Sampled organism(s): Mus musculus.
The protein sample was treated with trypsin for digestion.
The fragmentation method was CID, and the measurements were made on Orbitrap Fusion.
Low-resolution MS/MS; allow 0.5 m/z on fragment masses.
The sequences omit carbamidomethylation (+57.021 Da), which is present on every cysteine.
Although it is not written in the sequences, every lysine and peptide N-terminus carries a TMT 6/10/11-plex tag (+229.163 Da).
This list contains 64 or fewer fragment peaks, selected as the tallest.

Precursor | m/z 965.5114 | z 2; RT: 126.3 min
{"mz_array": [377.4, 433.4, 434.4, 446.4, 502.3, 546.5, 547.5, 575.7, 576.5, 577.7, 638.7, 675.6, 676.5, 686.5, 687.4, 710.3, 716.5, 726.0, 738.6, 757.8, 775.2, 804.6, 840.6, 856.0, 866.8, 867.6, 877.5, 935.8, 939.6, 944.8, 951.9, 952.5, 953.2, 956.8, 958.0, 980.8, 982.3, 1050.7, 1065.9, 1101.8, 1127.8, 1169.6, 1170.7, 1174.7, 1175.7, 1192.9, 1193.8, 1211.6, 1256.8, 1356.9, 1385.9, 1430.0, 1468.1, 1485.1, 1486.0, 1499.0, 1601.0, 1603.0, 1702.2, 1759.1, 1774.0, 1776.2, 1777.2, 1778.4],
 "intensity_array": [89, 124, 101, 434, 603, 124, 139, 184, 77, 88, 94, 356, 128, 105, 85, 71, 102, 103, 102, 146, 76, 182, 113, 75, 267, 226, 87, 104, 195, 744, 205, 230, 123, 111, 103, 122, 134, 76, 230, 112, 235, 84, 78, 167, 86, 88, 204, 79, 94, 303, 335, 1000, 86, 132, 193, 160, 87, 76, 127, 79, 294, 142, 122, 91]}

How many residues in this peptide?
Peptide length = 12 residues.

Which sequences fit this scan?
TDEYQLFEELGK
Confidence in the match: high, 99%

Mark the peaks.
433.4 [y2]; 446.4 [b2]; 546.5 [y3]; 547.5 [a3]; 575.7 [b3]; 576.5 [b3 isotope]; 675.6 [y4]; 676.5 [y4 isotope]; 738.6 [b4]; 804.6 [y5]; 866.8 [b5]; 951.9 [y6]; 956.8 [precursor-H2O 2+]; 1192.9 [y8]; 1356.9 [a9]; 1485.1 [y10]

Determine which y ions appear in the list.
y2, y3, y4, y5, y6, y8 and y10.